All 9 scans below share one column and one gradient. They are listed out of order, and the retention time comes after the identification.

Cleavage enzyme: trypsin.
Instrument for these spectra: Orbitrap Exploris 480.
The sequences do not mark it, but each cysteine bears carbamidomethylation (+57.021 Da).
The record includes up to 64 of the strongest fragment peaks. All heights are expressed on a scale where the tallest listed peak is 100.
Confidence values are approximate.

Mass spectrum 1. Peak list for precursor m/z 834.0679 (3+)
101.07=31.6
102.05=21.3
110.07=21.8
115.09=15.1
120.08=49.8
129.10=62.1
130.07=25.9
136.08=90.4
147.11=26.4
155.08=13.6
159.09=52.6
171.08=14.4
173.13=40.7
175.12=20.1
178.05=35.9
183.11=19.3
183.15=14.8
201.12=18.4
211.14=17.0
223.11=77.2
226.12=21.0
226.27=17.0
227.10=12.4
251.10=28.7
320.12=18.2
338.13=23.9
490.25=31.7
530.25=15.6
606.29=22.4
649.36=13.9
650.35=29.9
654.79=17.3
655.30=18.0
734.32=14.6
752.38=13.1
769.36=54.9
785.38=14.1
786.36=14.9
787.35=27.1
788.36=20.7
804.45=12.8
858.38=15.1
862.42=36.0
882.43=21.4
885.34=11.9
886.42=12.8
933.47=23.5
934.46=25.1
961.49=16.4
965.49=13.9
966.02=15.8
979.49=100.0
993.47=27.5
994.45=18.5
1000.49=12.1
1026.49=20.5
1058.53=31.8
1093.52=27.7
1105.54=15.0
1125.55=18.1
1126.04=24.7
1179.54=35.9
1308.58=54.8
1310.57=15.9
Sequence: SYSLAGREEWEVNPLYCEAVK
Reliability: 0.99
Interpreted peaks:
101.07=31.6 n/a
102.05=21.3 Imm-E
110.07=21.8 n/a
115.09=15.1 n/a
120.08=49.8 n/a
129.10=62.1 y1-18
130.07=25.9 n/a
136.08=90.4 Imm-Y
147.11=26.4 y1
155.08=13.6 n/a
159.09=52.6 Imm-W
171.08=14.4 n/a
173.13=40.7 int(SL-28)
175.12=20.1 n/a
178.05=35.9 n/a
183.11=19.3 int(SL-18)
183.15=14.8 int(PL-28)
201.12=18.4 int(SL)
211.14=17.0 int(PL)
223.11=77.2 a2
226.12=21.0 n/a
226.27=17.0 n/a
227.10=12.4 n/a
251.10=28.7 b2
320.12=18.2 b3-18
338.13=23.9 b3
490.25=31.7 y8^2
530.25=15.6 n/a
606.29=22.4 y5
649.36=13.9 n/a
650.35=29.9 n/a
654.79=17.3 b11^2
655.30=18.0 n/a
734.32=14.6 n/a
752.38=13.1 n/a
769.36=54.9 y6
785.38=14.1 n/a
786.36=14.9 n/a
787.35=27.1 n/a
788.36=20.7 n/a
804.45=12.8 n/a
858.38=15.1 n/a
862.42=36.0 n/a
882.43=21.4 y7
885.34=11.9 n/a
886.42=12.8 n/a
933.47=23.5 n/a
934.46=25.1 n/a
961.49=16.4 y8-18
965.49=13.9 n/a
966.02=15.8 n/a
979.49=100.0 y8
993.47=27.5 b9
994.45=18.5 n/a
1000.49=12.1 n/a
1026.49=20.5 n/a
1058.53=31.8 n/a
1093.52=27.7 y9
1105.54=15.0 n/a
1125.55=18.1 y19^2
1126.04=24.7 n/a
1179.54=35.9 b10
1308.58=54.8 b11
1310.57=15.9 n/a
Retention time: 27.0 min

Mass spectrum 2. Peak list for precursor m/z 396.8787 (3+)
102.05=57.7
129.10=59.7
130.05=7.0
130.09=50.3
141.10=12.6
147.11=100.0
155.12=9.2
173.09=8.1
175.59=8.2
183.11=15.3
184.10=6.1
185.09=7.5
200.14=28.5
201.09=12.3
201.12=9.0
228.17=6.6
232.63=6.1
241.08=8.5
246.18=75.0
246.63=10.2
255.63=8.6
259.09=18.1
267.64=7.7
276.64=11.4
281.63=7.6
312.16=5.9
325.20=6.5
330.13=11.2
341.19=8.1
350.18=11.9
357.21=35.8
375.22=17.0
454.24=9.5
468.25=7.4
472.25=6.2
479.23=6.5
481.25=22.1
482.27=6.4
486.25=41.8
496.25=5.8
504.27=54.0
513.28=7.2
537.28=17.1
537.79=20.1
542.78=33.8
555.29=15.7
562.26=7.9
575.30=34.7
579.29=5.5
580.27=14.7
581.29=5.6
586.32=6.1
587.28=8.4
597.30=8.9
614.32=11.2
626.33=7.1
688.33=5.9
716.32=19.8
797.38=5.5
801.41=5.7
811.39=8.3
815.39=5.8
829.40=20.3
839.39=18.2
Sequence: NLRETAEEVK
Reliability: 0.99
Interpreted peaks:
102.05=57.7 Imm-E
129.10=59.7 y1-18
130.05=7.0 n/a
130.09=50.3 y1-17
141.10=12.6 n/a
147.11=100.0 y1
155.12=9.2 n/a
173.09=8.1 int(TA)
175.59=8.2 n/a
183.11=15.3 n/a
184.10=6.1 n/a
185.09=7.5 n/a
200.14=28.5 a2
201.09=12.3 int(AE)
201.12=9.0 n/a
228.17=6.6 y2-18
232.63=6.1 n/a
241.08=8.5 int(EE-18)
246.18=75.0 y2
246.63=10.2 n/a
255.63=8.6 n/a
259.09=18.1 int(EE)
267.64=7.7 n/a
276.64=11.4 n/a
281.63=7.6 n/a
312.16=5.9 n/a
325.20=6.5 n/a
330.13=11.2 int(AEE)
341.19=8.1 n/a
350.18=11.9 n/a
357.21=35.8 y3-18
375.22=17.0 y3
454.24=9.5 n/a
468.25=7.4 n/a
472.25=6.2 y8-18^2
479.23=6.5 n/a
481.25=22.1 y8^2
482.27=6.4 n/a
486.25=41.8 y4-18
496.25=5.8 b4-17
504.27=54.0 y4
513.28=7.2 b4
537.28=17.1 n/a
537.79=20.1 y9^2
542.78=33.8 n/a
555.29=15.7 n/a
562.26=7.9 n/a
575.30=34.7 y5
579.29=5.5 n/a
580.27=14.7 n/a
581.29=5.6 n/a
586.32=6.1 n/a
587.28=8.4 n/a
597.30=8.9 b5-17
614.32=11.2 b5
626.33=7.1 n/a
688.33=5.9 n/a
716.32=19.8 n/a
797.38=5.5 b7-17
801.41=5.7 n/a
811.39=8.3 n/a
815.39=5.8 n/a
829.40=20.3 n/a
839.39=18.2 n/a
Retention time: 10.3 min

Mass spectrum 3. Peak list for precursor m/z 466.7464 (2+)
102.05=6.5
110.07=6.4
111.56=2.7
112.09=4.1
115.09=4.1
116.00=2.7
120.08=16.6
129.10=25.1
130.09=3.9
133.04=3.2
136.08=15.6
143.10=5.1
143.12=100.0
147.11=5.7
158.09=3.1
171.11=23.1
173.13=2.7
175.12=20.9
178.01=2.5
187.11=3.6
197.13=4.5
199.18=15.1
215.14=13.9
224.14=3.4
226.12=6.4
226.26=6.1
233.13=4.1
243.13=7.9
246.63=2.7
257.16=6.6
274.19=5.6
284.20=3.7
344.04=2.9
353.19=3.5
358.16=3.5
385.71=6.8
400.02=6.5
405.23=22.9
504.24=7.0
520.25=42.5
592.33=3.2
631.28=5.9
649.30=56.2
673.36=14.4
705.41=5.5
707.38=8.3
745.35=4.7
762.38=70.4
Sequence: GILEDMVR
Reliability: 0.99
Interpreted peaks:
102.05=6.5 Imm-E
110.07=6.4 n/a
111.56=2.7 n/a
112.09=4.1 Imm-R-17
115.09=4.1 n/a
116.00=2.7 n/a
120.08=16.6 n/a
129.10=25.1 n/a
130.09=3.9 n/a
133.04=3.2 n/a
136.08=15.6 n/a
143.10=5.1 n/a
143.12=100.0 a2
147.11=5.7 n/a
158.09=3.1 y1-17
171.11=23.1 b2
173.13=2.7 n/a
175.12=20.9 y1
178.01=2.5 n/a
187.11=3.6 n/a
197.13=4.5 n/a
199.18=15.1 n/a
215.14=13.9 int(LE-28)
224.14=3.4 n/a
226.12=6.4 n/a
226.26=6.1 n/a
233.13=4.1 n/a
243.13=7.9 int(LE)
246.63=2.7 n/a
257.16=6.6 y2-17
274.19=5.6 y2
284.20=3.7 b3
344.04=2.9 n/a
353.19=3.5 n/a
358.16=3.5 int(LED)
385.71=6.8 n/a
400.02=6.5 n/a
405.23=22.9 y3
504.24=7.0 n/a
520.25=42.5 y4
592.33=3.2 n/a
631.28=5.9 y5-18
649.30=56.2 y5
673.36=14.4 n/a
705.41=5.5 n/a
707.38=8.3 n/a
745.35=4.7 n/a
762.38=70.4 y6
Retention time: 25.3 min

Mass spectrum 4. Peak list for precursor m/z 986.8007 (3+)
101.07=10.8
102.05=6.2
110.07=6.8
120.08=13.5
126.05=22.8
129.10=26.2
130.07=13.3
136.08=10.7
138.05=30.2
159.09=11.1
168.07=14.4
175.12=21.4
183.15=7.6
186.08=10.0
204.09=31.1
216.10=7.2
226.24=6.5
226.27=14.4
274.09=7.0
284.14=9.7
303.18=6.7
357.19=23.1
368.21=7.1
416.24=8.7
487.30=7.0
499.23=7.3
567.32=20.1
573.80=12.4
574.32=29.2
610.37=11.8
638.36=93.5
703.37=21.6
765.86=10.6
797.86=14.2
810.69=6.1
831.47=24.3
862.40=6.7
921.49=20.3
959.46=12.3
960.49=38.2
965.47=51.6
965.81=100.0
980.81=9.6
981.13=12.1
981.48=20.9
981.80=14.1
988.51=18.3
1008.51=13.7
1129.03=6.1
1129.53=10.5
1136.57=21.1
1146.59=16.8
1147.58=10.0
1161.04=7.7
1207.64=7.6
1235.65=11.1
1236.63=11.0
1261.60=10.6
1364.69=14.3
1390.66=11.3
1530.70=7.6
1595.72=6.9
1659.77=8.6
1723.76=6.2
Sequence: RAEPLAPWSQVEGM(ox)EDWEKESALQR
Reliability: 0.90
Interpreted peaks:
101.07=10.8 Imm-Q
102.05=6.2 Imm-E
110.07=6.8 n/a
120.08=13.5 n/a
126.05=22.8 n/a
129.10=26.2 n/a
130.07=13.3 n/a
136.08=10.7 n/a
138.05=30.2 n/a
159.09=11.1 Imm-W
168.07=14.4 n/a
175.12=21.4 y1
183.15=7.6 n/a
186.08=10.0 n/a
204.09=31.1 n/a
216.10=7.2 int(SQ)
226.24=6.5 n/a
226.27=14.4 n/a
274.09=7.0 n/a
284.14=9.7 int(PW)
303.18=6.7 y2
357.19=23.1 b3
368.21=7.1 b7^2
416.24=8.7 y7^2
487.30=7.0 y4
499.23=7.3 int(PWSQ)
567.32=20.1 b5
573.80=12.4 y9^2
574.32=29.2 y5
610.37=11.8 n/a
638.36=93.5 b6
703.37=21.6 y6
765.86=10.6 y13-64^2
797.86=14.2 y13^2
810.69=6.1 n/a
831.47=24.3 y7
862.40=6.7 y14^2
921.49=20.3 b8
959.46=12.3 n/a
960.49=38.2 n/a
965.47=51.6 prec-64^3
965.81=100.0 prec-64^3 iso1
980.81=9.6 prec-18^3
981.13=12.1 prec-17^3
981.48=20.9 n/a
981.80=14.1 n/a
988.51=18.3 n/a
1008.51=13.7 b9
1129.03=6.1 y19-64^2
1129.53=10.5 y19-64^2 iso1
1136.57=21.1 b10
1146.59=16.8 y9
1147.58=10.0 n/a
1161.04=7.7 y19^2
1207.64=7.6 n/a
1235.65=11.1 b11
1236.63=11.0 n/a
1261.60=10.6 y10
1364.69=14.3 b12
1390.66=11.3 y11
1530.70=7.6 n/a
1595.72=6.9 n/a
1659.77=8.6 n/a
1723.76=6.2 y14
Retention time: 24.7 min

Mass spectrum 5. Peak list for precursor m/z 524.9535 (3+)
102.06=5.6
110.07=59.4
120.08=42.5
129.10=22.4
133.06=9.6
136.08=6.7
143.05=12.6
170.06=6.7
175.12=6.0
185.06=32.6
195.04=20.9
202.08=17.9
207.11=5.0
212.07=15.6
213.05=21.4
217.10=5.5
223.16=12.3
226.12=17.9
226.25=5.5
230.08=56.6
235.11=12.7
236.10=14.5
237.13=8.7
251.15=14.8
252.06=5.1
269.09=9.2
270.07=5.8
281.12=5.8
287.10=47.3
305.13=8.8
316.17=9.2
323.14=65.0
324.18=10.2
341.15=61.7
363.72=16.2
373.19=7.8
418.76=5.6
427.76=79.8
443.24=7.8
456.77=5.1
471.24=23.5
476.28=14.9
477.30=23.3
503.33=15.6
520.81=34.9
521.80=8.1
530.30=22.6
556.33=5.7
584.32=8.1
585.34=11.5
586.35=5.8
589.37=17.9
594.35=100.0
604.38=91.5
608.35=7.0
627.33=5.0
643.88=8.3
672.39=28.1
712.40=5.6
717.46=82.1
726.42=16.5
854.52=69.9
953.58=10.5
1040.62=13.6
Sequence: DNGVFSVHITSLRK
Reliability: 0.99
Interpreted peaks:
102.06=5.6 n/a
110.07=59.4 Imm-H
120.08=42.5 Imm-F
129.10=22.4 y1-18
133.06=9.6 n/a
136.08=6.7 n/a
143.05=12.6 n/a
170.06=6.7 n/a
175.12=6.0 n/a
185.06=32.6 n/a
195.04=20.9 n/a
202.08=17.9 a2
207.11=5.0 int(FS-28)
212.07=15.6 b2-18
213.05=21.4 b2-17
217.10=5.5 int(FS-18)
223.16=12.3 int(HI-28)
226.12=17.9 n/a
226.25=5.5 n/a
230.08=56.6 b2
235.11=12.7 int(FS)
236.10=14.5 n/a
237.13=8.7 int(VH)
251.15=14.8 int(HI)
252.06=5.1 n/a
269.09=9.2 b3-18
270.07=5.8 b3-17
281.12=5.8 n/a
287.10=47.3 b3
305.13=8.8 n/a
316.17=9.2 n/a
323.14=65.0 n/a
324.18=10.2 n/a
341.15=61.7 n/a
363.72=16.2 n/a
373.19=7.8 n/a
418.76=5.6 y7-18^2
427.76=79.8 y7^2
443.24=7.8 n/a
456.77=5.1 n/a
471.24=23.5 int(FSVH)
476.28=14.9 n/a
477.30=23.3 y8^2
503.33=15.6 y4
520.81=34.9 y9^2
521.80=8.1 n/a
530.30=22.6 n/a
556.33=5.7 n/a
584.32=8.1 n/a
585.34=11.5 y10-18^2
586.35=5.8 n/a
589.37=17.9 n/a
594.35=100.0 y10^2
604.38=91.5 y5
608.35=7.0 n/a
627.33=5.0 n/a
643.88=8.3 y11^2
672.39=28.1 y12^2
712.40=5.6 n/a
717.46=82.1 y6
726.42=16.5 n/a
854.52=69.9 y7
953.58=10.5 y8
1040.62=13.6 y9
Retention time: 20.1 min

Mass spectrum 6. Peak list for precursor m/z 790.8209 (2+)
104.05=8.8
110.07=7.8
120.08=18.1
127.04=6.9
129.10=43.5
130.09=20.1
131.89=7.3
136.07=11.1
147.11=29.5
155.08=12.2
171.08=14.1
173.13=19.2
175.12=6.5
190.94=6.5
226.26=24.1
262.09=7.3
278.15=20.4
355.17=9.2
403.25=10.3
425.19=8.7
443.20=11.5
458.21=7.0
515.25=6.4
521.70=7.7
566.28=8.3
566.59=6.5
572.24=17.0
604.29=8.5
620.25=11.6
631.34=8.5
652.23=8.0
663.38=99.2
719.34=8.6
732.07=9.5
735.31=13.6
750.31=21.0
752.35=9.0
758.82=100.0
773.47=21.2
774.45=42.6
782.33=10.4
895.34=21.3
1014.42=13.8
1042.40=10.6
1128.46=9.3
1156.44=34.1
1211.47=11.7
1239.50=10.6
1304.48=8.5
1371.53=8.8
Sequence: GRNDEYCFNM(ox)MK
Reliability: 0.98
Interpreted peaks:
104.05=8.8 Imm-M
110.07=7.8 n/a
120.08=18.1 Imm-F
127.04=6.9 n/a
129.10=43.5 y1-18
130.09=20.1 y1-17
131.89=7.3 n/a
136.07=11.1 Imm-Y
147.11=29.5 y1
155.08=12.2 n/a
171.08=14.1 n/a
173.13=19.2 n/a
175.12=6.5 n/a
190.94=6.5 n/a
226.26=24.1 n/a
262.09=7.3 n/a
278.15=20.4 y2
355.17=9.2 n/a
403.25=10.3 n/a
425.19=8.7 y3
443.20=11.5 b4
458.21=7.0 n/a
515.25=6.4 n/a
521.70=7.7 b8^2
566.28=8.3 n/a
566.59=6.5 n/a
572.24=17.0 b5
604.29=8.5 n/a
620.25=11.6 n/a
631.34=8.5 n/a
652.23=8.0 b10^2
663.38=99.2 n/a
719.34=8.6 n/a
732.07=9.5 n/a
735.31=13.6 b6
750.31=21.0 n/a
752.35=9.0 n/a
758.82=100.0 prec-64^2
773.47=21.2 n/a
774.45=42.6 n/a
782.33=10.4 y6-64
895.34=21.3 b7
1014.42=13.8 a8
1042.40=10.6 b8
1128.46=9.3 a9
1156.44=34.1 b9
1211.47=11.7 n/a
1239.50=10.6 b10-64
1304.48=8.5 n/a
1371.53=8.8 n/a
Retention time: 14.4 min

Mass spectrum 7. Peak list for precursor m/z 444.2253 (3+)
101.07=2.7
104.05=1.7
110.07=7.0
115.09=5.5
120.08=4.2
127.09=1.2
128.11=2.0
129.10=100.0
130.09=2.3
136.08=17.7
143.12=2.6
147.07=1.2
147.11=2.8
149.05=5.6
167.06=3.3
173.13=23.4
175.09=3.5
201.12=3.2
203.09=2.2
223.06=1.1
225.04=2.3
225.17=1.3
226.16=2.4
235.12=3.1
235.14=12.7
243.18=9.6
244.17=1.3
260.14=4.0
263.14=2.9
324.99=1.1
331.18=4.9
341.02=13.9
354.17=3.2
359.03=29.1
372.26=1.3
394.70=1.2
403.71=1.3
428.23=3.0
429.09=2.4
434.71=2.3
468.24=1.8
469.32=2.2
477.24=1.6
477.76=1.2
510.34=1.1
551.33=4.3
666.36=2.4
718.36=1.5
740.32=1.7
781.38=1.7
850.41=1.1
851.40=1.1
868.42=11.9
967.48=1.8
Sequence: TVYVSDDTRFK
Reliability: 0.99
Interpreted peaks:
101.07=2.7 n/a
104.05=1.7 n/a
110.07=7.0 n/a
115.09=5.5 n/a
120.08=4.2 Imm-F
127.09=1.2 n/a
128.11=2.0 n/a
129.10=100.0 y1-18
130.09=2.3 y1-17
136.08=17.7 Imm-Y
143.12=2.6 n/a
147.07=1.2 n/a
147.11=2.8 y1
149.05=5.6 n/a
167.06=3.3 n/a
173.13=23.4 a2
175.09=3.5 n/a
201.12=3.2 b2
203.09=2.2 n/a
223.06=1.1 n/a
225.04=2.3 n/a
225.17=1.3 n/a
226.16=2.4 n/a
235.12=3.1 n/a
235.14=12.7 n/a
243.18=9.6 n/a
244.17=1.3 n/a
260.14=4.0 n/a
263.14=2.9 n/a
324.99=1.1 n/a
331.18=4.9 n/a
341.02=13.9 n/a
354.17=3.2 n/a
359.03=29.1 n/a
372.26=1.3 n/a
394.70=1.2 n/a
403.71=1.3 n/a
428.23=3.0 n/a
429.09=2.4 n/a
434.71=2.3 y7^2
468.24=1.8 n/a
469.32=2.2 n/a
477.24=1.6 n/a
477.76=1.2 n/a
510.34=1.1 n/a
551.33=4.3 y4
666.36=2.4 y5
718.36=1.5 n/a
740.32=1.7 n/a
781.38=1.7 y6
850.41=1.1 y7-18
851.40=1.1 y7-17
868.42=11.9 y7
967.48=1.8 y8
Retention time: 14.3 min

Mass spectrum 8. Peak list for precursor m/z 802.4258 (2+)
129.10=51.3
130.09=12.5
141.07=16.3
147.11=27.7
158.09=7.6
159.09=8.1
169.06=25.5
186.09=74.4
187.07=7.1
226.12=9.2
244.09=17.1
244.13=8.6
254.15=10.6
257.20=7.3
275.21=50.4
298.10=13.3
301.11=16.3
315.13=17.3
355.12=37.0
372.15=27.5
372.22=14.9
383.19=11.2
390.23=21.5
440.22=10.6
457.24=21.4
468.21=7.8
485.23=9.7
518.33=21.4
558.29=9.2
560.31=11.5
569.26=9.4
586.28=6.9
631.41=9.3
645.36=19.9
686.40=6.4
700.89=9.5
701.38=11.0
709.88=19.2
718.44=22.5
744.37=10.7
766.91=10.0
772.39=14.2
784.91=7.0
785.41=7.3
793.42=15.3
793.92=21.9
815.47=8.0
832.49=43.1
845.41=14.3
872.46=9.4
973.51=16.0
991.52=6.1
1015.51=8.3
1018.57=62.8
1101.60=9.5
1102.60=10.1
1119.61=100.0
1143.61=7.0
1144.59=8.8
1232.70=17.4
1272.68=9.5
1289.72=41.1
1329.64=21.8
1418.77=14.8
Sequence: ANEGLTWNSLKDKK
Reliability: 0.99
Interpreted peaks:
129.10=51.3 y1-18
130.09=12.5 y1-17
141.07=16.3 n/a
147.11=27.7 y1
158.09=7.6 a2
159.09=8.1 Imm-W
169.06=25.5 b2-17
186.09=74.4 b2
187.07=7.1 int(EG)
226.12=9.2 n/a
244.09=17.1 int(NE)
244.13=8.6 int(KD)
254.15=10.6 n/a
257.20=7.3 y2-18
275.21=50.4 y2
298.10=13.3 b3-17
301.11=16.3 int(NEG)
315.13=17.3 b3
355.12=37.0 b4-17
372.15=27.5 b4
372.22=14.9 y3-18
383.19=11.2 n/a
390.23=21.5 y3
440.22=10.6 n/a
457.24=21.4 a5
468.21=7.8 b5-17
485.23=9.7 b5
518.33=21.4 y4
558.29=9.2 a6
560.31=11.5 y9^2
569.26=9.4 b6-17
586.28=6.9 b6
631.41=9.3 y5
645.36=19.9 y11^2
686.40=6.4 n/a
700.89=9.5 y12-18^2
701.38=11.0 n/a
709.88=19.2 y12^2
718.44=22.5 y6
744.37=10.7 n/a
766.91=10.0 y13^2
772.39=14.2 n/a
784.91=7.0 n/a
785.41=7.3 n/a
793.42=15.3 prec-18^2
793.92=21.9 prec-17^2
815.47=8.0 n/a
832.49=43.1 y7
845.41=14.3 n/a
872.46=9.4 n/a
973.51=16.0 n/a
991.52=6.1 n/a
1015.51=8.3 n/a
1018.57=62.8 y8
1101.60=9.5 y9-18
1102.60=10.1 y9-17
1119.61=100.0 y9
1143.61=7.0 n/a
1144.59=8.8 n/a
1232.70=17.4 y10
1272.68=9.5 y11-17
1289.72=41.1 y11
1329.64=21.8 b12
1418.77=14.8 y12
Retention time: 14.2 min

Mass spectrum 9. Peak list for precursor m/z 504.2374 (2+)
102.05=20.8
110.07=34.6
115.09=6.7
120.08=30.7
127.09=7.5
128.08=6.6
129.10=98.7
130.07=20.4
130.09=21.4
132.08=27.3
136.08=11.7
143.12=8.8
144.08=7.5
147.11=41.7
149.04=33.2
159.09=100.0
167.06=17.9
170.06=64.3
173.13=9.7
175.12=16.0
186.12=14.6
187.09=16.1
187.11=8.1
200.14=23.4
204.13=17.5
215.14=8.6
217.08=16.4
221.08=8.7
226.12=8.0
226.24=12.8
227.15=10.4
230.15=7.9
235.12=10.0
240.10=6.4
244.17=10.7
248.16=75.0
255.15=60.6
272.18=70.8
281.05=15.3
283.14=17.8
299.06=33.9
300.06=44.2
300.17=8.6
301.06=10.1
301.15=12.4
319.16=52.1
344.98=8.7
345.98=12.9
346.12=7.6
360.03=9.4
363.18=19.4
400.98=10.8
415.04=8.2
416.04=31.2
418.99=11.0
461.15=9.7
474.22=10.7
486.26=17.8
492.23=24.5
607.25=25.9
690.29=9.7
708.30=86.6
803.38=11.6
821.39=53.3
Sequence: WLTDEDTK
Reliability: 0.99
Interpreted peaks:
102.05=20.8 Imm-E
110.07=34.6 n/a
115.09=6.7 n/a
120.08=30.7 n/a
127.09=7.5 n/a
128.08=6.6 n/a
129.10=98.7 y1-18
130.07=20.4 n/a
130.09=21.4 y1-17
132.08=27.3 n/a
136.08=11.7 n/a
143.12=8.8 n/a
144.08=7.5 n/a
147.11=41.7 y1
149.04=33.2 n/a
159.09=100.0 Imm-W
167.06=17.9 n/a
170.06=64.3 n/a
173.13=9.7 n/a
175.12=16.0 n/a
186.12=14.6 n/a
187.09=16.1 n/a
187.11=8.1 n/a
200.14=23.4 n/a
204.13=17.5 n/a
215.14=8.6 n/a
217.08=16.4 n/a
221.08=8.7 n/a
226.12=8.0 n/a
226.24=12.8 n/a
227.15=10.4 n/a
230.15=7.9 y2-18
235.12=10.0 n/a
240.10=6.4 n/a
244.17=10.7 n/a
248.16=75.0 y2
255.15=60.6 n/a
272.18=70.8 a2
281.05=15.3 n/a
283.14=17.8 n/a
299.06=33.9 n/a
300.06=44.2 n/a
300.17=8.6 b2
301.06=10.1 n/a
301.15=12.4 n/a
319.16=52.1 n/a
344.98=8.7 n/a
345.98=12.9 n/a
346.12=7.6 int(TDE)
360.03=9.4 n/a
363.18=19.4 y3
400.98=10.8 n/a
415.04=8.2 n/a
416.04=31.2 n/a
418.99=11.0 n/a
461.15=9.7 int(TDED)
474.22=10.7 y4-18
486.26=17.8 n/a
492.23=24.5 y4
607.25=25.9 y5
690.29=9.7 y6-18
708.30=86.6 y6
803.38=11.6 y7-18
821.39=53.3 y7
Retention time: 16.7 min